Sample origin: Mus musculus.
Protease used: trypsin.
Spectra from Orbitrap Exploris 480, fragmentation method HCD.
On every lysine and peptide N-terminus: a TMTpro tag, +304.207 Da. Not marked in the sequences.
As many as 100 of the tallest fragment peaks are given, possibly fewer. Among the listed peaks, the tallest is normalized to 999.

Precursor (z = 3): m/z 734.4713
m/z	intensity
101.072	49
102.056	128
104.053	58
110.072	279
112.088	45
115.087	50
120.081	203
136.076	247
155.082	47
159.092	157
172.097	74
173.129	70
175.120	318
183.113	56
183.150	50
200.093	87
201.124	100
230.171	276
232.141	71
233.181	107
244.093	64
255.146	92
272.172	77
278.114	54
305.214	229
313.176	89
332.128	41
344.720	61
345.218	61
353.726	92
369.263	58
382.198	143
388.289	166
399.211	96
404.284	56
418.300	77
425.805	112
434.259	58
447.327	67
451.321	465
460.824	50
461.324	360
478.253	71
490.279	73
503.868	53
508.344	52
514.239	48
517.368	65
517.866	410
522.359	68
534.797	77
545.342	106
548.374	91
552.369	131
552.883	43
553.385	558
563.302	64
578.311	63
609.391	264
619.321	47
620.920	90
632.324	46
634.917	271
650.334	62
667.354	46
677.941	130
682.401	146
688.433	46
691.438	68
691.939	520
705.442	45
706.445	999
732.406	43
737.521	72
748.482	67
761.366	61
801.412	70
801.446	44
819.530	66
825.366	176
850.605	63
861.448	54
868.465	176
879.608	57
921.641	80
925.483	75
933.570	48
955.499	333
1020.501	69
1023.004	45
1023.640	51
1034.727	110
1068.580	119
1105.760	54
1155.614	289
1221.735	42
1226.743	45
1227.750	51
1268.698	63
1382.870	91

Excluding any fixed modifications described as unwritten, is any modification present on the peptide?
No, nothing to report.

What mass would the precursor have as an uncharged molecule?
The m/z less the proton mass (1.00728), all multiplied by 3, is 2200.392 Da.

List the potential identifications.
KIAIAYNLPGTK
Chance of being right: 99%
Competing matches: none

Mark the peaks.
136.076 Imm-Y | 155.082 internal PG | 278.114 internal YN | 305.214 whole tag | 344.720 y4-H2O^2+ | 353.726 y4^2+ | 369.263 b1^2+ | 425.805 b2^2+ | 451.321 y1 | 461.324 b3^2+ | 517.866 b4^2+ | 552.369 y2 | 553.385 b5^2+ | 609.391 y3 | 634.917 b6^2+ | 688.433 y4-H2O | 691.939 b7^2+ | 706.445 y4 | 737.521 b1 | 748.482 b8^2+ | 819.530 y5 | 850.605 b2 | 921.641 b3 | 933.570 y6 | 1034.727 b4 | 1105.760 b5 | 1382.870 b7

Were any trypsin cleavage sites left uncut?
Yes: after K1 (1 in all).

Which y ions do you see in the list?
y1, y2, y3, y4, y5 and y6.